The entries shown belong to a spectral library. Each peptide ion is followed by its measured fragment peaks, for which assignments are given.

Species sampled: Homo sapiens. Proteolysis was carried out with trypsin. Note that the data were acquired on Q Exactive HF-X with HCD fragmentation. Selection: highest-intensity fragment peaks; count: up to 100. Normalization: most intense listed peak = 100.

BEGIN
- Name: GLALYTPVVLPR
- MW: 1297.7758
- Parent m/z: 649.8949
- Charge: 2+
|mass/charge|int [%]|Annotation|
|:-:|:-:|:-:|
|112.29|11||
|120.08|12||
|136.08|19|imm Y|
|143.12|25|a2+|
|156.94|11||
|170.55|11||
|171.11|40|b2+|
|197.13|15|internal PV|
|205.32|13||
|242.15|98|b3+|
|253.29|10||
|254.91|13||
|265.12|9|internal YT|
|272.17|13|y2+|
|302.42|48||
|355.23|13|b4+|
|394.24|12||
|407.25|14||
|440.77|12||
|449.78|24||
|597.86|12||
|598.36|31||
|640.39|14||
|640.89|37|parent-H2O++|
|680.45|100|y6+|
|737.47|13||
|763.48|18|y7-H2O+|
|781.49|67|y7+|
|926.55|12|y8-H2O+|
|944.56|97|y8+|
|1057.63|14|y9+|
END
Chance of being right: 99%

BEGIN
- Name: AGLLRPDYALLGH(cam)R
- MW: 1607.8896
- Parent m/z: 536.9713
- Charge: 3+
|mass/charge|int [%]|Annotation|
|:-:|:-:|:-:|
|101.07|6|a2+|
|110.07|5|imm H|
|120.08|9||
|129.07|7|b2+|
|129.10|8||
|130.09|5||
|136.08|26|imm Y|
|147.11|13||
|157.03|2||
|157.13|3||
|160.31|3||
|167.09|9||
|175.12|19|y1+|
|185.10|4|y2++|
|199.18|6||
|201.12|3||
|213.61|9|y3++|
|214.09|8||
|234.14|15||
|235.11|3|internal YA|
|242.15|6|b3+|
|248.16|10||
|252.11|9|internal GH(cam)|
|263.08|11||
|265.08|5||
|270.16|23|y4++|
|270.19|5||
|290.08|3||
|299.06|3||
|302.43|6||
|326.70|11|y5++|
|329.09|3||
|348.11|3||
|362.22|5||
|365.19|7|internal LGH(cam)|
|369.20|11|y2+|
|391.18|7||
|409.19|7|y3-NH3+|
|426.15|3||
|426.22|100|y3+|
|426.28|2||
|426.29|3||
|429.75|13||
|443.74|16|b8++|
|465.27|4||
|471.23|4||
|479.26|14|b9++|
|480.23|4||
|482.27|5|internal LRPD|
|507.26|4||
|508.26|6||
|509.26|4||
|511.33|10|b5+|
|519.22|24||
|539.21|4||
|539.30|94|y4+|
|549.78|4|y9++|
|595.37|3||
|619.32|3|y10-NH3++|
|628.33|4||
|652.39|43|y5+|
|663.39|3||
|684.38|25|y11++|
|693.33|4||
|694.34|5||
|695.34|5||
|723.42|47|b7+|
|740.93|16|y12++|
|769.43|36|y13++|
|773.40|4||
|780.36|4||
|781.38|4||
|782.37|6||
|886.48|42|b8+|
|929.51|12|a9+|
|957.52|60|b9+|
|959.50|4||
|1042.60|8|a10+|
|1070.60|29|b10+|
|1098.56|4|y9+|
END
Chance of being right: 90%